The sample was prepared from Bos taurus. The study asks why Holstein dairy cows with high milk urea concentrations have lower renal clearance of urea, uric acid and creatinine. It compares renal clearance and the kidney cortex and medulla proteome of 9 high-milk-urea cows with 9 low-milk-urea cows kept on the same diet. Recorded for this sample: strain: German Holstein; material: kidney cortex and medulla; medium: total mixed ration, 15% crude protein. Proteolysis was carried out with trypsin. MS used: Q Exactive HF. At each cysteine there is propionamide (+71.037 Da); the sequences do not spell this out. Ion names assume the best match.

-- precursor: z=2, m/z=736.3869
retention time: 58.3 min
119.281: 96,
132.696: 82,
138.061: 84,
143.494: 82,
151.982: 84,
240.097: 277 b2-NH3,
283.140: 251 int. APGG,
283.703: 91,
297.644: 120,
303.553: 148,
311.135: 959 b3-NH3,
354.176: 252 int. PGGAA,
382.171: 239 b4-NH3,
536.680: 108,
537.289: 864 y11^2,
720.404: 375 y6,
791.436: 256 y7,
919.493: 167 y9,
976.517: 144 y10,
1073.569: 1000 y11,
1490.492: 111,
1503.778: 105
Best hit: QQAAPGGAAPTIFSR
Certainty: fairly high, 90%
Modifications: none; Molecular formula: C64H102N20O20; Precursor error: +0.9 ppm; Explained intensity: 81%; Cleavages seen: 5 of 14; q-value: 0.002; Species: Bos taurus; Peptide ends: one end was not made by the enzyme; Order taken from the database: Q1-A4, G7-A8, P10-R15